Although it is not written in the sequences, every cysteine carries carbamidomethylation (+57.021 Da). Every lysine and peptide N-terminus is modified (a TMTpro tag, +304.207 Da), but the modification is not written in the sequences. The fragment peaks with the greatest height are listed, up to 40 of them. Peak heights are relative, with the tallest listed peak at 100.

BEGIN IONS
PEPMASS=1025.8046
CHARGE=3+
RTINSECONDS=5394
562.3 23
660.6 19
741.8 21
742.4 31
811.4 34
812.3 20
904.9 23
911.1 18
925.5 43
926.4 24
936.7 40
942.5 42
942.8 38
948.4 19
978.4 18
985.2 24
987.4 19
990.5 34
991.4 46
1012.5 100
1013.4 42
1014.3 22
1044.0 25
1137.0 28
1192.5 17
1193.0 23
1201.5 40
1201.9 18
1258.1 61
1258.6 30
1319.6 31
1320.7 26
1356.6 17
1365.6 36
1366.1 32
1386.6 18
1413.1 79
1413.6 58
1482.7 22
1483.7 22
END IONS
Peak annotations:
m/z 562.3: y5
m/z 741.8: b10^2
m/z 811.4: b4
m/z 812.3: b4 isotope
m/z 925.5: b5
m/z 926.4: b5 isotope
m/z 978.4: b14-H2O^2 or b14-NH3^2
m/z 987.4: b14^2
m/z 990.5: y9
m/z 1012.5: b6
m/z 1013.4: b6 isotope
m/z 1044.0: b15^2
m/z 1192.5: b18-H2O^2 or b18-NH3^2
m/z 1201.5: b18^2
m/z 1258.1: b19^2
m/z 1319.6: y12 or b9
m/z 1365.6: b21^2
m/z 1482.7: b10
m/z 1483.7: b10 isotope
Plausible peptides:
* CCSVNSPPLYCNSEIDAEINTLQS [highly likely]
Modifications: only the fixed ones
Elemental formula: C121[13C]7H204N32[15N]2O47S3
Matched intensity: 49%
Backbone bonds with an ion: 9 of 23
Organism: Bos taurus
Observed mass: 3074.392 Da
Order not shown by the fragments: C1-V4, P7-Y10, C11-E14, D16-E18, N20-T21, L22-S24

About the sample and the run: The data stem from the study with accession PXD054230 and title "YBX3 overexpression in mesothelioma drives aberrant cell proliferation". Taxonomy: Homo sapiens. Conditions of this sample: material: cultured cells; mixed conditions: mesothelioma patient-derived cell lines 7T, 8T, 13T and healthy primary control cells. Digestion of the proteins employed trypsin. Setup: Orbitrap Fusion Lumos, CID. Fragment tolerance: 0.5 m/z.